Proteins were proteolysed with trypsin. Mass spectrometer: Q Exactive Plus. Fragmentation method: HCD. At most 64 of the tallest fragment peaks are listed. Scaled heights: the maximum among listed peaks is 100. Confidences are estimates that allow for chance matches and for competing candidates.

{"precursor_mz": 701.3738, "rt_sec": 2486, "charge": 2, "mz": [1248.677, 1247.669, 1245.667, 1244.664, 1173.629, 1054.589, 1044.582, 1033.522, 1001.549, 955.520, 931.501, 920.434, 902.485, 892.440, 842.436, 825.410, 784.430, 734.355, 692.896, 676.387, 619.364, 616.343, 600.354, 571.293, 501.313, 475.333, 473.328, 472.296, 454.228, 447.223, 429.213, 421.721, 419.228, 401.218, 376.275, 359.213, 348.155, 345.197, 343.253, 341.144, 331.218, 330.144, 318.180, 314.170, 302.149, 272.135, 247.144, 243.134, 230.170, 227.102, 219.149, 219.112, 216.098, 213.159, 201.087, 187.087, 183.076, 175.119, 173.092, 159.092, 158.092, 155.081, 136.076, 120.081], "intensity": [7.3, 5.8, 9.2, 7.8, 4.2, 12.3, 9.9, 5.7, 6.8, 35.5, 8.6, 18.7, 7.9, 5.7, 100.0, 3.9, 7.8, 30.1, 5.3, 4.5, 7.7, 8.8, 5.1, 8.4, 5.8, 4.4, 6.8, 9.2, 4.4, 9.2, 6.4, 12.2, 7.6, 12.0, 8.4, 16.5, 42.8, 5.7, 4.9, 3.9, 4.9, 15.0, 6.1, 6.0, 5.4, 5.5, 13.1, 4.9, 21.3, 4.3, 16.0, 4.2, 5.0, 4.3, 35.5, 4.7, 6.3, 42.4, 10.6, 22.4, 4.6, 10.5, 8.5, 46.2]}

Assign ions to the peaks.
mz,ion
120.081,imm(F)
158.092,y1-NH3
173.092,a2
175.119,y1
183.076,b2-H2O
201.087,b2
213.159,VL internal
219.112,AF internal
219.149,FV-CO internal
227.102,PE internal
247.144,FV internal
272.135,y2-H2O
318.180,AFV internal
330.144,b3-H2O
341.144,PEN internal
348.155,b3
419.228,a4
421.721,y7^2+
429.213,b4-H2O
447.223,b4
454.228,LPEN internal
616.343,y5
825.410,y7-NH3
842.436,y7
955.520,y8
1054.589,y9

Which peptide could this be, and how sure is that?
EAFVLPENIVDR - 99%